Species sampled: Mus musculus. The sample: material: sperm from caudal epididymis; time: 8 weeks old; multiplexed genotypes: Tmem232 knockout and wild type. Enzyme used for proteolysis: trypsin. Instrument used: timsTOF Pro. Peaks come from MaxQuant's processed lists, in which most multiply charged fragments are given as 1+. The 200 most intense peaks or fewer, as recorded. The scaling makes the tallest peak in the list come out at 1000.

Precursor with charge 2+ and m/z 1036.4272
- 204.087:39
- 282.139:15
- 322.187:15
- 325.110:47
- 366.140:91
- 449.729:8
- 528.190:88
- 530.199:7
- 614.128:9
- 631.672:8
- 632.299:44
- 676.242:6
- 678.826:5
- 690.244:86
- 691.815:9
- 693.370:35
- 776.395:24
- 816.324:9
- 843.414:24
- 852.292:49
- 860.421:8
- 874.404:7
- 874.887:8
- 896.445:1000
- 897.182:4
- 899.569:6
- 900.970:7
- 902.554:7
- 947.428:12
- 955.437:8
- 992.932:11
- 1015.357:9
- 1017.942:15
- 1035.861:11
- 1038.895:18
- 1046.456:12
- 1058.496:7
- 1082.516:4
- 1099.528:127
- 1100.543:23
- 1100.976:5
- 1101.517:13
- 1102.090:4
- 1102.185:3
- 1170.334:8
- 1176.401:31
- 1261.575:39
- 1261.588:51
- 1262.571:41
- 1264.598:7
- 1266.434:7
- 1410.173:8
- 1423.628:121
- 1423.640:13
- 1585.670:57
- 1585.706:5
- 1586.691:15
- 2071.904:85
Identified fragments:
m/z 896.445: y7
m/z 1176.401: b9
Rank 1: MTHTC[+57.0215]QPC[+57.0215]C[+57.0215]C[+57.0215]KITSC[+57.0215]K
Estimated confidence: 60%
Lower-ranked matches: none